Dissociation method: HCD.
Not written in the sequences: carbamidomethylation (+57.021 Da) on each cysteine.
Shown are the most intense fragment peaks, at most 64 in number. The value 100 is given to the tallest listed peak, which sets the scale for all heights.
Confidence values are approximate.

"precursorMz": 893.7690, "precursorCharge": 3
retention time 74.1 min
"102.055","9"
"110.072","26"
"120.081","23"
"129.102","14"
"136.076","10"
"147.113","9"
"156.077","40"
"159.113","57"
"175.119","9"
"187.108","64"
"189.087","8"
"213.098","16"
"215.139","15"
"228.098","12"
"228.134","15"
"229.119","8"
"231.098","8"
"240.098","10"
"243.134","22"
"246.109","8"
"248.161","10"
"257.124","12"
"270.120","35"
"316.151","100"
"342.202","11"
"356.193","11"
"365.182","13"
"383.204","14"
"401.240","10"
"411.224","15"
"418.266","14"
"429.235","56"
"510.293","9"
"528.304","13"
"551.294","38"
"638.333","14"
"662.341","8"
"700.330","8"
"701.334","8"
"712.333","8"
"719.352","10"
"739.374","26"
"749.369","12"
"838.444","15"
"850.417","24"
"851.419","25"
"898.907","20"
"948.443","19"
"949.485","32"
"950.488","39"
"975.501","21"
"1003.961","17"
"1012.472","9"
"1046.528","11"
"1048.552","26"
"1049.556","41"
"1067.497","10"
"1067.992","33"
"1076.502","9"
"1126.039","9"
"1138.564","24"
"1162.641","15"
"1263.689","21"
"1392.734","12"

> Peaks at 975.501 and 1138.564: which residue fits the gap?
The observed gap, 163.063, agrees with the residue mass of tyrosine (Y), 163.063.

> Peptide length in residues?
Residue count: 25.

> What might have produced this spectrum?
SVELVQQVDEDDAIYHVTSPALGGH
ID confidence: high
Runners-up: -

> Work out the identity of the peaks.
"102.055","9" [immonium E]
"110.072","26" [immonium H]
"120.081","23" [unknown]
"129.102","14" [unknown]
"136.076","10" [immonium Y]
"147.113","9" [unknown]
"156.077","40" [y1+]
"159.113","57" [a2+]
"175.119","9" [unknown]
"187.108","64" [b2+]
"189.087","8" [int(TS)]
"213.098","16" [y2+]
"215.139","15" [int(EL-CO)]
"228.098","12" [unknown]
"228.134","15" [int(VQ)]
"229.119","8" [int(VE)]
"231.098","8" [unknown]
"240.098","10" [unknown]
"243.134","22" [int(EL)]
"246.109","8" [unknown]
"248.161","10" [unknown]
"257.124","12" [int(QQ)]
"270.120","35" [y3+]
"316.151","100" [b3+]
"342.202","11" [int(VEL)]
"356.193","11" [int(VQQ)]
"365.182","13" [unknown]
"383.204","14" [y4+]
"401.240","10" [a4+]
"411.224","15" [b4-H2O+]
"418.266","14" [unknown]
"429.235","56" [b4+]
"510.293","9" [b5-H2O+]
"528.304","13" [b5+]
"551.294","38" [y6+]
"638.333","14" [unknown]
"662.341","8" [unknown]
"700.330","8" [unknown]
"701.334","8" [unknown]
"712.333","8" [unknown]
"719.352","10" [unknown]
"739.374","26" [y8+]
"749.369","12" [unknown]
"838.444","15" [y9+]
"850.417","24" [unknown]
"851.419","25" [unknown]
"898.907","20" [y17++]
"948.443","19" [y18++]
"949.485","32" [unknown]
"950.488","39" [unknown]
"975.501","21" [y10+]
"1003.961","17" [y19-NH3++]
"1012.472","9" [y19++]
"1046.528","11" [unknown]
"1048.552","26" [unknown]
"1049.556","41" [unknown]
"1067.497","10" [y20-H2O++]
"1067.992","33" [y20-NH3++]
"1076.502","9" [y20++]
"1126.039","9" [y21++]
"1138.564","24" [y11+]
"1162.641","15" [unknown]
"1263.689","21" [unknown]
"1392.734","12" [unknown]

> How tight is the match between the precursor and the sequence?
Calculated m/z: 893.7681; error: +1.0 ppm.

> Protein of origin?
Acyl-coenzyme A thioesterase 11 (ACOT11, Q8WXI4), residues 458 to 482.